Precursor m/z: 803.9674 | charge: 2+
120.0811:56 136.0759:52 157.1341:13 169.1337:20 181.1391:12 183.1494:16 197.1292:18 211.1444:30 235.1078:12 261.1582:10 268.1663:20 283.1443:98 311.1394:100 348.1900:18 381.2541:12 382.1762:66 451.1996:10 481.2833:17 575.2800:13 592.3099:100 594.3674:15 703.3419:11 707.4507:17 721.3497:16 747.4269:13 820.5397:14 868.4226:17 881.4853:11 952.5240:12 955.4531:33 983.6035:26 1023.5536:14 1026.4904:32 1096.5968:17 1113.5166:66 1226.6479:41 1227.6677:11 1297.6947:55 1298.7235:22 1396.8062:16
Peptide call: LPVANEYLLLSGGVR(+6.02)
Match confidence: 99%
Other contenders: nothing close
Modifications: a heavy SILAC label on R15
Precursor mass error: +1.0 ppm
Bonds covered: 9 of 14
Protein match: Nucleotidyltransferase MB21D2 (MB21D2, Q8IYB1)
Residues: 80-94
Precursor neutral mass: 1605.920 Da
Explained peaks:
  136.0759 imm(Y)
  181.1391 y1
  183.1494 a2
  211.1444 b2
  268.1663 internal PVA
  381.2541 b4
  481.2833 y5
  594.3674 y6
  707.4507 y7
  747.4269 y14++
  820.5397 y8
  983.6035 y9
  1396.8062 y13

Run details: Taxon: Homo sapiens. Recorded for this sample: strain: SNU-1; material: cells; health: stomach cancer; fraction: fraction 7. Proteins were subjected to digestion with trypsin. Spectra were recorded on Q Exactive using HCD fragmentation.